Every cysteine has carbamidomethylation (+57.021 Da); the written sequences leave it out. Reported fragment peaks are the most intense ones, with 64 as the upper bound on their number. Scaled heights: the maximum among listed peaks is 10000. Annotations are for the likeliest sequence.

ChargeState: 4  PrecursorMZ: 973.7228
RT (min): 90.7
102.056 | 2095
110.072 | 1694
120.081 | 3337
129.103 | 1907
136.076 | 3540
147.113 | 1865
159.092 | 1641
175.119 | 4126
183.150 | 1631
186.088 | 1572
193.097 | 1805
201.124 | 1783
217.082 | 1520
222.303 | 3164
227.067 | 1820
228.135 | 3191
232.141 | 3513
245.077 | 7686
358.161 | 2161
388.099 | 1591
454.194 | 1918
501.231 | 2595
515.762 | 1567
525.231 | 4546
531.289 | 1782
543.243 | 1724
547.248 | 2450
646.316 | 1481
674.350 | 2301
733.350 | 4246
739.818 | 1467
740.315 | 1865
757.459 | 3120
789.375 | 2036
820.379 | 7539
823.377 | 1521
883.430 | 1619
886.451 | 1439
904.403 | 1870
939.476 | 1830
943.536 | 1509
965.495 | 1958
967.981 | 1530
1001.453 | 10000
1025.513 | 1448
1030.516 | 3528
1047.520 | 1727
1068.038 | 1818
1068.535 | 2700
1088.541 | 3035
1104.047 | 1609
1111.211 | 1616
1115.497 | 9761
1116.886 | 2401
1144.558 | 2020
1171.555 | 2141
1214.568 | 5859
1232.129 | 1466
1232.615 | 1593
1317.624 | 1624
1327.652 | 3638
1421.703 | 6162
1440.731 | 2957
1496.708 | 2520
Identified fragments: 175.119 = y1, 232.141 = y2, 674.350 = y6, 789.375 = y7, 904.403 = y8, 1001.453 = y9, 501.231 = y9²⁺, 1115.497 = y10, 1214.568 = y11, 1327.652 = y12, 1440.731 = y13, 1317.624 = y24²⁺, 1116.886 = y32³⁺, 245.077 = b2, 358.161 = b3, 543.243 = b5, 227.067 = b2-H2O, 454.194 = b4-H2O, 525.231 = b5-H2O, 102.056 = a1, 217.082 = a2, 186.088 = internal-NA, 201.124 = internal-SI, 228.135 = internal-LN, 110.072 = H immonium, 120.081 = F immonium
Best candidate: EDLNASGLTGSIVGHVGDGNFHCILLVNPDDAEELGR via the M+1 peak, 90%
Modifications: only the fixed ones | Elemental formula: C165H260N48O59S | Calculated monoisotopic mass: 3889.8541 Da | Bonds covered: 14 of 36 | Source protein: Probable D-lactate dehydrogenase, mitochondrial (LDHD, Q86WU2) | Residues: 407-443 | Precursor neutral mass: 3890.862 Da (M+1 peak) | Order taken from the database: E1-D2, N4-A5, S6-V13, G14-I24, A32-L35

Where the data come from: Organism(s): Homo sapiens. Recorded for this sample: material: kidney tissue; method: LC-MS/MS, Q Exactive HF. Digestion: trypsin. Spectra were acquired by HCD fragmentation.